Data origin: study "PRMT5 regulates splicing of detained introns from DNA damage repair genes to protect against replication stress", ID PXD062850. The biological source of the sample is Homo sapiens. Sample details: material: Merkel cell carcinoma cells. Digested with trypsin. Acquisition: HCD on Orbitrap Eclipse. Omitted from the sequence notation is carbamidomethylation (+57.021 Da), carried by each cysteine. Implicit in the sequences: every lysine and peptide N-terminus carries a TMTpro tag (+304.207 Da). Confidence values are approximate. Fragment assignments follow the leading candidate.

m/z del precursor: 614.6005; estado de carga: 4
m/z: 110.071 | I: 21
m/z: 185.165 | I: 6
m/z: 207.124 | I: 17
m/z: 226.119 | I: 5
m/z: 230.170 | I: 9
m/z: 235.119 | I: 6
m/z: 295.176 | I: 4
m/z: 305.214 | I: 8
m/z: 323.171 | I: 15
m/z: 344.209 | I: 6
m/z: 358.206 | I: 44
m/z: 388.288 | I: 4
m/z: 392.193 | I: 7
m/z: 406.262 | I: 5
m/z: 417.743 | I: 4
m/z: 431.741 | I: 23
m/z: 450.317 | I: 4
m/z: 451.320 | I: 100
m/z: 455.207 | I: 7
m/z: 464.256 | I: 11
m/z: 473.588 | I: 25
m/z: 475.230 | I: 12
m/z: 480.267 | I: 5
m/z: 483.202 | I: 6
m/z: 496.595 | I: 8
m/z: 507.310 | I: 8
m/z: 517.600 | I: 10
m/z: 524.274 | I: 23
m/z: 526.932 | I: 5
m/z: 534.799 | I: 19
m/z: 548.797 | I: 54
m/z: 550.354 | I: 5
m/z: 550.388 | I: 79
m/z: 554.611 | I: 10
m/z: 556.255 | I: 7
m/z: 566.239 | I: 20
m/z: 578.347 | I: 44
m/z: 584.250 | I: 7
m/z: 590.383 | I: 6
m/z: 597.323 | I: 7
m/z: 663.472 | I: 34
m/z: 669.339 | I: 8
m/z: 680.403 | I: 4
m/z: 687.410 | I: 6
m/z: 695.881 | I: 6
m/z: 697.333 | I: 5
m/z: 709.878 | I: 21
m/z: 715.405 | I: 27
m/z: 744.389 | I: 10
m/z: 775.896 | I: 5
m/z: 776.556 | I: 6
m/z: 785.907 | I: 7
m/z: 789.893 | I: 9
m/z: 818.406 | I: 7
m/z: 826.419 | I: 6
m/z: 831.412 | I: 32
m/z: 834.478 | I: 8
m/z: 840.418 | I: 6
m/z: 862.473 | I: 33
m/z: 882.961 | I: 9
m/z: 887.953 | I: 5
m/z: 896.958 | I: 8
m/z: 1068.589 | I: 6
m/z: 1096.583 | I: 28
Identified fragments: y1 +K (451.32), y2 +V (550.39), y3 +L (663.47), y4 +L (776.56), y9²⁺ (680.40), b1 +T (406.26), b2 +T (507.31), b3 +A (578.35), b4 +H (715.41), b4²⁺ (358.21), b5 +F (862.47), b5²⁺ (431.74), b6²⁺ +P (480.27), b7 +H (1096.58), b7²⁺ (548.80), b8²⁺ +P (597.32), b10²⁺ +PQ (709.88), b10³⁺ (473.59), b11²⁺ +C (789.89), b11³⁺ (526.93), b12²⁺ +T (840.42), b13²⁺ +L (896.96), b12-H2O²⁺ (831.41), b13-H2O²⁺ (887.95), a3 (550.35), a4 (687.41), a5 (834.48), a7 (1068.59), int. PH-CO (207.12), int. PQ (226.12), int. PH (235.12), int. PPQ (323.17), int. PPQC (483.20), int. PPQCT (584.25), int. PPQCTL (697.33), imm H (110.07), intact tag (305.21)
Potential peptides:
#1 TTAHFPHPPQCTLLVK 0.99
Source protein: ER membrane protein complex subunit 1 (EMC1, Q8N766) | Organism: Homo sapiens | Residues the ladder does not order: P9-Q10